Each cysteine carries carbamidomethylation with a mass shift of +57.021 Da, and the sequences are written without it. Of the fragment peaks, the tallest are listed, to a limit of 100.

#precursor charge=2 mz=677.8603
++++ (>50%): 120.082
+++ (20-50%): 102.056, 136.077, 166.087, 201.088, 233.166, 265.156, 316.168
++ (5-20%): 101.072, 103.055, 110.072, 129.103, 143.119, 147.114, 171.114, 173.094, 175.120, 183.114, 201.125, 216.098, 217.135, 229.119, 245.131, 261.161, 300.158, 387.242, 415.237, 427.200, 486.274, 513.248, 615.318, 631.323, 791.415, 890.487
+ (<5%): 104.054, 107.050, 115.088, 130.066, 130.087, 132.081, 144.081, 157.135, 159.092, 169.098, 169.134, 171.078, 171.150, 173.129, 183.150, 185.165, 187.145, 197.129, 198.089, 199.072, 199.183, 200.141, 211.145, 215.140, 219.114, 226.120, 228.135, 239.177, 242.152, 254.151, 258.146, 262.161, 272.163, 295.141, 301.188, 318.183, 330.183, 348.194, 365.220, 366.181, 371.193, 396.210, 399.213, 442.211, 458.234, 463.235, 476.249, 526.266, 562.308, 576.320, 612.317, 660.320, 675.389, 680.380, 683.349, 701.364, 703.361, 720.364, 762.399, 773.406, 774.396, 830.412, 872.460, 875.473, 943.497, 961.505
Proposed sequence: FLSQPFAVAEVF
Certainty: very high, 99%
Theoretical neutral mass: 1353.6969 Da; Precursor error: +6.8 ppm; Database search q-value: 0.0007; Source protein: ATP synthase subunit beta (ATP2, A0A1D8PKZ9); Observed mass: 1353.706 Da; Cleavage: one end was not made by the enzyme; Residues whose order the peaks leave open: F1-L2, P5-A7, A9-E10
Peak identities: y1 +F = 166.09; y2 +V = 265.16; b2 +FL = 261.16; b3 +S = 348.19; b4 +Q = 476.25; b7 +PFA = 791.42; b8 +V = 890.49; b3-H2O = 330.18; b7-H2O = 773.41; a2 = 233.17; internal-AVA = 242.15; internal-VAE = 300.16; internal-PFA = 316.17; internal-FAV = 318.18; internal-AVAE = 371.19; internal-PFAV = 415.24; internal-PFAVA = 486.27; internal-PFAVAE = 615.32; imm. Q = 101.07; imm. E = 102.06; imm. F = 120.08

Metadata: Material from Candida albicans was analysed. Experimental condition: material: isolated mitochondria; extract: FASP trypsin digest. Proteolysis was carried out with trypsin. Measured on LTQ Orbitrap Elite (HCD).